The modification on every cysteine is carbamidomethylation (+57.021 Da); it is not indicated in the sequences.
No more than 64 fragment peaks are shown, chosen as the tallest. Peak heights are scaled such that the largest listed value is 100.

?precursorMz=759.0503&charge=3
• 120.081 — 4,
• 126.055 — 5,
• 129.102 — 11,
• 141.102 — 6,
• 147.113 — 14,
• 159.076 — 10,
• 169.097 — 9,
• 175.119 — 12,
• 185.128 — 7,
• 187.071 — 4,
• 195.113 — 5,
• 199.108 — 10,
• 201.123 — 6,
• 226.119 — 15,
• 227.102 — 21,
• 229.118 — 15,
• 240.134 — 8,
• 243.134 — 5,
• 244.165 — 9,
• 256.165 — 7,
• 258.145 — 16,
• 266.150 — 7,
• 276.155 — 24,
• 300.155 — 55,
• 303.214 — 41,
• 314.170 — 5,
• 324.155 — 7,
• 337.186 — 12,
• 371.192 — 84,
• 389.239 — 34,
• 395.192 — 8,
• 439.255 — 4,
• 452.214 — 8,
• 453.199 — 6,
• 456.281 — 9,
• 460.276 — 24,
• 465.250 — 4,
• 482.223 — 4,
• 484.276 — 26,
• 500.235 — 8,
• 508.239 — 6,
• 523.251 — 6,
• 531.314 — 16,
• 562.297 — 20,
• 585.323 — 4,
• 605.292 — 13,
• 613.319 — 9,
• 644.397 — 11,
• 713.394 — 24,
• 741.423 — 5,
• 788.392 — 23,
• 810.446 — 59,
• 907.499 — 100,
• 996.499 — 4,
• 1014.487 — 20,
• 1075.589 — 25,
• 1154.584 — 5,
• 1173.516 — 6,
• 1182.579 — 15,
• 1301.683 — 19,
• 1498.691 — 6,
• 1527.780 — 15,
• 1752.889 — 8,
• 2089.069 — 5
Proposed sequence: DAPPAAPQPEPEPAPPPTPDKR
Match probability: 99%
Mods: none
Chemical formula: C101H155N27O33
Precursor mass error: +0.4 ppm
Bonds covered: 11 of 21
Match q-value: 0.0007
From protein: SFRICE_012399 (LOC118273402, A0A2H1WWZ0)
Location: 643-664
Organism: Spodoptera frugiperda
Measured neutral mass: 2274.129 Da
Order not shown by the fragments: D1-A2, P3-A5, P7-Q8, P9-E10, P11-E12, P13-A14, P17-D20
Assignments: 175.12 y1, 303.21 y2, 713.39 y6, 810.45 y7, 907.50 y8, 1075.59 y10, 1301.68 y12, 1527.78 y14, 1752.89 y16, 2089.07 y20, 187.07 b2, 452.21 b5, 523.25 b6, 159.08 a2, 240.13 int(PAA), 266.15 int(APP), 324.16 int(PEP), 337.19 int(APPA), 395.19 int(PEPA), 453.20 int(PEPE), 508.24 int(PPTPD), 562.30 int(PPAAPQ), 605.29 int(PPPTPD)

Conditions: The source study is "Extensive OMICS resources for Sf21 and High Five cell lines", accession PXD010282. The study's record names Spodoptera frugiperda and Trichoplusia ni. Conditions of this sample: strain: Sf21; material: cells; extract: tryptic peptides, high pH reversed-phase prefractionated; method: MaxQuant Andromeda peak list, HCD FTMS. Protease used: trypsin. Fragment peaks have been charge-reduced to 1+ wherever their charge could be determined.